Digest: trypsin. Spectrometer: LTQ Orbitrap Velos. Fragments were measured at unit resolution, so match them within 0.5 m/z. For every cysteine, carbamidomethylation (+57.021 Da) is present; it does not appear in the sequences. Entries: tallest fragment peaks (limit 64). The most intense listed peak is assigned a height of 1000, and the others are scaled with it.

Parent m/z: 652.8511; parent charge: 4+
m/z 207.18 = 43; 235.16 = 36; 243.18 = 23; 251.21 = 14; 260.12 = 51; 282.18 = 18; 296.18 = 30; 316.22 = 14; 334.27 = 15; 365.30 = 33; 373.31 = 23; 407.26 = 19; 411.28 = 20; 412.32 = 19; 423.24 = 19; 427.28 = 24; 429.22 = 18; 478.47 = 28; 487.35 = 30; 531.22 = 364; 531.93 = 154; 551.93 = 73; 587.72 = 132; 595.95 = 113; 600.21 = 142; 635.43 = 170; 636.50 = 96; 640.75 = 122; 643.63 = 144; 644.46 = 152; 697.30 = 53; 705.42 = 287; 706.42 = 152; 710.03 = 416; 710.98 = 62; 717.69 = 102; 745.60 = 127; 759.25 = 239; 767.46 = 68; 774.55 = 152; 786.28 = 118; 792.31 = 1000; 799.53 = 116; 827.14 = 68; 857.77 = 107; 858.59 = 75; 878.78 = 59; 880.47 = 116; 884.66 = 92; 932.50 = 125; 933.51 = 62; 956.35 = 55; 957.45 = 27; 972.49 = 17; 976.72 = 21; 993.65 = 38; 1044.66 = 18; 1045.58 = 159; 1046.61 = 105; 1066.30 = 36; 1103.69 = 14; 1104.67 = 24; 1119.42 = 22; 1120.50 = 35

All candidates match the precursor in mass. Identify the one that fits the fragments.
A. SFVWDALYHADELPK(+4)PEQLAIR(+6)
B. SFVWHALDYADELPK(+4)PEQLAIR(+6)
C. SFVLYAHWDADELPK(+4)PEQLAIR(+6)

Option B, SFVWHALDYADELPK(+4)PEQLAIR(+6).

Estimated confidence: very strong, 99%
Peak assignments:
* 207.18 = a(2)+
* 235.16 = b(2)+
* 365.30 = y(3)+
* 478.47 = y(4)+
* 531.22 = y(9)++
* 595.95 = b(10)++
* 643.63 = y(11)-H2O++
* 644.46 = b(11)-H2O++
* 710.03 = y(12)++
* 717.69 = b(12)++
* 745.60 = y(13)++
* 759.25 = y(19)+++
* 774.55 = b(13)++
* 792.31 = y(20)+++
* 827.14 = y(14)++
* 884.66 = y(15)++
* 932.50 = y(16)-NH3++ or y(16)-H2O++
* 956.35 = b(8)+
* 957.45 = b(8)+ 13C
* 976.72 = y(17)++
* 1066.30 = b(18)++
* 1119.42 = b(9)+